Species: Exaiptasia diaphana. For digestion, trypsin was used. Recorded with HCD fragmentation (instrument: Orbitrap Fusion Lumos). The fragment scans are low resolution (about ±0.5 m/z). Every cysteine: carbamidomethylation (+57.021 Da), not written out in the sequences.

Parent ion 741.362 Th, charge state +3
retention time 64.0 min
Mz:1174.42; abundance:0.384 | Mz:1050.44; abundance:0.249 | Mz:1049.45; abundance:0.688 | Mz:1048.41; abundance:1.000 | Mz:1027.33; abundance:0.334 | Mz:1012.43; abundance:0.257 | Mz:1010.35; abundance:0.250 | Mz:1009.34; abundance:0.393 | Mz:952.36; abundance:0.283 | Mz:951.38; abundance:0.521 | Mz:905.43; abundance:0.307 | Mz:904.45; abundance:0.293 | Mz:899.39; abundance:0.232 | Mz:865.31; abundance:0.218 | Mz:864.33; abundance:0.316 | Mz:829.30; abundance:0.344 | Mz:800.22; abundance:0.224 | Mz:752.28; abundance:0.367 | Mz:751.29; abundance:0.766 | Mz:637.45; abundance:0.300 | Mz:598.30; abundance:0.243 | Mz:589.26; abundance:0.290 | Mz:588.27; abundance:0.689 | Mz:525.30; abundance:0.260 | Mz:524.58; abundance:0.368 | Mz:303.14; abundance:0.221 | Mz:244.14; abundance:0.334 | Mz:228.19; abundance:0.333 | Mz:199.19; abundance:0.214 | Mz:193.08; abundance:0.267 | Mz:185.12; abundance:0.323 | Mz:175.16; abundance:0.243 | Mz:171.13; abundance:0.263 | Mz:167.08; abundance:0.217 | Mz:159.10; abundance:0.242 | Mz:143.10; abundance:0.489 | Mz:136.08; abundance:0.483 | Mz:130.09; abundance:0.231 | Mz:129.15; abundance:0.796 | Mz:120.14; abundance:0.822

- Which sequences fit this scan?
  {"GIQDGDKDPTFPSLYGVEQR": "99%"}

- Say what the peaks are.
  120.14 [imm F], 136.08 [imm Y], 143.10 [a(2)], 171.13 [b(2)], 175.16 [y(1)], 303.14 [y(2)], 524.58 [y(9)++], 588.27 [y(5)], 589.26 [y(5) M+1], 598.30 [y(10)++], 751.29 [y(6)], 752.28 [y(6) M+1], 829.30 [b(8)], 864.33 [y(7)], 865.31 [y(7) M+1], 905.43 [y(16)++], 951.38 [y(8)], 952.36 [y(8) M+1], 1009.34 [b(10)-H2O], 1010.35 [b(10)-H2O M+1], 1027.33 [b(10)], 1048.41 [y(9)], 1049.45 [y(9) M+1], 1174.42 [b(11)]

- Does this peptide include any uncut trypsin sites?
  No cut occurred after K7, so the count is 1.

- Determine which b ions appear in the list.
  b2, b8, b10 and b11.